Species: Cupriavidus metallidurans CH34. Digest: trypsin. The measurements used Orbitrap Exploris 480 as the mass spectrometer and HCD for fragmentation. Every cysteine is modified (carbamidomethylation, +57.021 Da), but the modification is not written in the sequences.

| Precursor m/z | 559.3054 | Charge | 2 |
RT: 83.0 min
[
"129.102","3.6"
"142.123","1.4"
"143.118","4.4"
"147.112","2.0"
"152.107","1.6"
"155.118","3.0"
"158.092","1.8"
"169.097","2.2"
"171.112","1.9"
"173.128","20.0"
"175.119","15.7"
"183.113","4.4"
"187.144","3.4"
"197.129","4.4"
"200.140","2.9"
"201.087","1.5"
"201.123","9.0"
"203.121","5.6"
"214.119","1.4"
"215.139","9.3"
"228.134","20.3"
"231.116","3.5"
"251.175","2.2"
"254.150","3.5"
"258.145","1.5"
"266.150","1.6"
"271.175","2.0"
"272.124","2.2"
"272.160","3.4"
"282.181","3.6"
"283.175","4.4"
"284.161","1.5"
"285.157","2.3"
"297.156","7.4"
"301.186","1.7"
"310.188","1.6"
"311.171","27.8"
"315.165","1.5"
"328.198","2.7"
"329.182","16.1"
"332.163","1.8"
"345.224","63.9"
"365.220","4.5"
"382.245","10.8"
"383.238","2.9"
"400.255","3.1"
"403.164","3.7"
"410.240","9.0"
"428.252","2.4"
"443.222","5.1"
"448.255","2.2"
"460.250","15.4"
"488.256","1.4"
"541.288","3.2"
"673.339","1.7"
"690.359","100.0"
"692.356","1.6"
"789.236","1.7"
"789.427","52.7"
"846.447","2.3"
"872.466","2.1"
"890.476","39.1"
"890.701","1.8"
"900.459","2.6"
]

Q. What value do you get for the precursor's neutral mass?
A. 1116.596 Da, where the mass equals 2 times (m/z − 1.00728).

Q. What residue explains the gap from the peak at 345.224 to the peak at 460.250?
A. Between the peaks lies a gap of 115.026, matching asparagine (N) with deamidation, for which the residue mass is 115.027.

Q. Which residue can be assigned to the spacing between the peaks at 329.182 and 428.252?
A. With a residue mass of 99.068, valine (V) matches the gap of 99.070.

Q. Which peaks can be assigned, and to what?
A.
y1 +R 175.119
y3 +GI 345.224
y4 +N[+0.9840] 460.250
y6 +MV 690.359
y7 +V 789.427
y8 +T 890.476
b3 +GGL 228.134
b4 +T 329.182
b5 +V 428.252
y1-NH3 158.092
y2-NH3 271.175
y3-NH3 328.198
y4-NH3 443.222
y6-NH3 673.339
y8-H2O 872.466
b4-H2O 311.171
b5-H2O 410.240
a3 200.140
a4 301.186
a5 400.255
int. GL-CO 143.118
int. GL 171.112
int. TV-CO 173.128
int. TV-H2O 183.113
int. LT-CO 187.144
int. LT-H2O 197.129
int. TV 201.123
int. VM-CO 203.121
int. LT 215.139
int. VM 231.116
int. GLT-H2O 254.150
int. VN[+0.9840]G 272.124
int. GLT 272.160
int. TVM 332.163
int. MVN[+0.9840]G 403.164

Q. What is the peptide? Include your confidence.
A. {"GGLTVMVN[+0.9840]GIR": 0.99}